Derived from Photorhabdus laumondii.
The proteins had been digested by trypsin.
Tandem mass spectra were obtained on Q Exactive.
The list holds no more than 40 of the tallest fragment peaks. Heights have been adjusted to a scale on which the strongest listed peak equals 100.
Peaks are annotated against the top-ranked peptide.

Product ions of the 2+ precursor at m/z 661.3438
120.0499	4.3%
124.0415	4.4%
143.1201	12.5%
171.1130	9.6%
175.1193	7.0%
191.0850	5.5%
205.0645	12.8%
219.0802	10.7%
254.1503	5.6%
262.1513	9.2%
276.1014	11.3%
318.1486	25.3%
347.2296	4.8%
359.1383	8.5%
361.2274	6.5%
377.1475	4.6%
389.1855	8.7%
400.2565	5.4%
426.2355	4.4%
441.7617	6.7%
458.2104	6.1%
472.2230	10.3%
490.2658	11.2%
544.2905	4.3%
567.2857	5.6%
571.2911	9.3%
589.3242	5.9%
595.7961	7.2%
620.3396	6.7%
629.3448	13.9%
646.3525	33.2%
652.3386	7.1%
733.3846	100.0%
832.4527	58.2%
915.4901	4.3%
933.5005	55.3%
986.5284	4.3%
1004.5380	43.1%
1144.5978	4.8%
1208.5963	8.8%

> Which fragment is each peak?
* 175.1193 = y1 +R
* 262.1513 = y2 +S
* 490.2658 = y4 +EV
* 646.3525 = y6 +GV
* 733.3846 = y7 +S
* 933.5005 = y9 +TV
* 1004.5380 = y10 +A
* 1208.5963 = y12 +GM(+15.99)
* 171.1130 = b2 +IG
* 318.1486 = b3 +M(+15.99)
* 389.1855 = b4 +A
* 915.4901 = y9-18
* 986.5284 = y10-18
* 567.2857 = y11-18^2
* 1144.5978 = y12-64
* 595.7961 = y12-18^2
* 254.1503 = b3-64
* 426.2355 = b5-64
* 472.2230 = b5-18
* 571.2911 = b6-18
* 143.1201 = a2
* 629.3448 = prec-64^2
* 652.3386 = prec-18^2
* 191.0850 = int M(+15.99)A-28
* 205.0645 = int GM(+15.99)
* 219.0802 = int M(+15.99)A
* 276.1014 = int GM(+15.99)A
* 377.1475 = int GM(+15.99)AT

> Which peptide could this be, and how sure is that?
IGM(+15.99)ATVSGVEVSR
Est. probability: 99%
Close rivals: none found

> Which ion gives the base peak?
The signal at m/z 733.3846 corresponds to y7, namely the last 7 residues (SGVEVSR), charge 1+.